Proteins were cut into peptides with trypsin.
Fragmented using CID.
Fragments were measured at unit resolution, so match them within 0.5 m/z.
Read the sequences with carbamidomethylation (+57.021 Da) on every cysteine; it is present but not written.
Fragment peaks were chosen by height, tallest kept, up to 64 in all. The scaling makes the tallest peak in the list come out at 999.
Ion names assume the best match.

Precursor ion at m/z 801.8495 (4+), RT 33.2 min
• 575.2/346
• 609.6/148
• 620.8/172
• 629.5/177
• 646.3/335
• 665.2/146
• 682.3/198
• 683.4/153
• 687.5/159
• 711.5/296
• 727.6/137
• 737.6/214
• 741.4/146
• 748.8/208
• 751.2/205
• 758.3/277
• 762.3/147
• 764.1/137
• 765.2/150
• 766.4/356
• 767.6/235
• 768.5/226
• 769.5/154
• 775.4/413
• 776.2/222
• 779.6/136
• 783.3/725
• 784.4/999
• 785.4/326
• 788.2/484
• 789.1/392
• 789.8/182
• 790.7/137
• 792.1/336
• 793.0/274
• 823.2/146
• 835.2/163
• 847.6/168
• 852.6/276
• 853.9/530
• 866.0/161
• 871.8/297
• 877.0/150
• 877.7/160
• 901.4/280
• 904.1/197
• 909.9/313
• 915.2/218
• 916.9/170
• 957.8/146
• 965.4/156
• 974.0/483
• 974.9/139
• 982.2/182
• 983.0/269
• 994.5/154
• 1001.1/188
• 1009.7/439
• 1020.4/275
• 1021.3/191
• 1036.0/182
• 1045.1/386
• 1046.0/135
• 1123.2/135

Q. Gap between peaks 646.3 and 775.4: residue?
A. Taking the difference yields 129.1, in agreement with glutamate (E), residue mass 129.0.

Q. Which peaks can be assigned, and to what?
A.
* 575.2 = y(5)
* 646.3 = y(6)
* 775.4 = y(7)
* 776.2 = y(7) iso1
* 788.2 = y(14)++
* 852.6 = y(15)++
* 853.9 = b(23)+++
* 866.0 = b(16)++
* 916.9 = y(16)++
* 974.0 = y(17)++
* 994.5 = b(18)++
* 1009.7 = y(18)++
* 1045.1 = y(19)++

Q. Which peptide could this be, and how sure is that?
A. {"GKEEGEENDQAANEQTEQKQGEEAANENK": 0.99}

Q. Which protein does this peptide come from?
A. 5'-AMP-activated protein kinase subunit beta-1 (CGI_10016569, K1R5W2), residues 14 to 42.